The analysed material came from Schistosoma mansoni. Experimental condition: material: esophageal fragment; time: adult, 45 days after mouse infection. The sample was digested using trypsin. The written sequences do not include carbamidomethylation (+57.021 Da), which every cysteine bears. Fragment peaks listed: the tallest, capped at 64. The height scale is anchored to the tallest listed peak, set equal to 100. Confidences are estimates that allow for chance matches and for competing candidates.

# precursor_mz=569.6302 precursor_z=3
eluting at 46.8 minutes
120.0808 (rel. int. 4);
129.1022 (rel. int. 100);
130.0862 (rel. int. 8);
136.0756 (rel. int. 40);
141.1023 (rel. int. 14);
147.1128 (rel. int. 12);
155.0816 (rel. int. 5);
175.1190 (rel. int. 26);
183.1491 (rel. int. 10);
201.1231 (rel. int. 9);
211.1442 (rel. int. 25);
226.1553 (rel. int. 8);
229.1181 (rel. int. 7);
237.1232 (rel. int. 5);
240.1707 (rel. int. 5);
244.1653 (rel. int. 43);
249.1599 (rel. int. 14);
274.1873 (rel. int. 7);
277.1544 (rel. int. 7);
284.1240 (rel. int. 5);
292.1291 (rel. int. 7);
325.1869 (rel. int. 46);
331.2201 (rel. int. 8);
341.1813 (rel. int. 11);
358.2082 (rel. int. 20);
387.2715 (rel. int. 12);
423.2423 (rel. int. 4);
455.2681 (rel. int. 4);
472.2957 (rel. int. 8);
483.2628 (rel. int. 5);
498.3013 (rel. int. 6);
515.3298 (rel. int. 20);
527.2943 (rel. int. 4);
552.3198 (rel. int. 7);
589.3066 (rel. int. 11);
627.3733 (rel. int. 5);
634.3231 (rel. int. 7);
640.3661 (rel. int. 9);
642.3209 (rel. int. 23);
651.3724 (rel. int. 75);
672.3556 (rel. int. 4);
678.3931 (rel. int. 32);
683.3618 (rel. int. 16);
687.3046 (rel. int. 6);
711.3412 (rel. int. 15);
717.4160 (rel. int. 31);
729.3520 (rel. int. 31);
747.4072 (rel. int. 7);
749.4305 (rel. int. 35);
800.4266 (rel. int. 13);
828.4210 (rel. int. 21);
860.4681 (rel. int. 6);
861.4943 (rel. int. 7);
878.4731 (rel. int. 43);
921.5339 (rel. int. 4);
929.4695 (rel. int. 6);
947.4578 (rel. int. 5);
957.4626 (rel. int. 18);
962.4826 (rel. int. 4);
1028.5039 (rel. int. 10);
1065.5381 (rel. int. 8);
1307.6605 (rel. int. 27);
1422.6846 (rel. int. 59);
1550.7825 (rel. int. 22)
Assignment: ERLQDSVEAYQLVR at M+1 90%
Elemental formula: C73H120N22O25
Explained peaks:
175.1190: y1
274.1873: y2
387.2715: y3
515.3298: y4
678.3931: y5
749.4305: y6
878.4731: y7
1307.6605: y11
527.2943: b4
642.3209: b5
729.3520: b6
828.4210: b7
957.4626: b8
1028.5039: b9
498.3013: y4-17
860.4681: y7-18
711.3412: b6-18
800.4266: a7
929.4695: a8
136.0756: Y immonium